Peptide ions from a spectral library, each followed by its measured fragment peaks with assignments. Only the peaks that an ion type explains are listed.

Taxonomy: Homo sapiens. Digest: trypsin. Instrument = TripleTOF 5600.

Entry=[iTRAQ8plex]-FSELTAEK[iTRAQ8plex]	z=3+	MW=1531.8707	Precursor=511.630
m/z (Th),rel_int,label
668.354,1000,b3
451.318,930,y1
580.359,599,y2
452.280,529,b1
651.395,334,y3
539.311,276,b2
521.300,259,b2-H2O
781.444,219,b4
215.137,158,internal LT
562.351,152,y2-H2O
650.340,146,b3-H2O
305.210,145,tag ion
640.355,134,a3
197.127,127,internal LT-H2O
424.290,105,a1
217.082,94,internal SE
102.056,88,immonium E
199.072,70,internal SE-H2O
882.488,47,b5
Confidence: 99%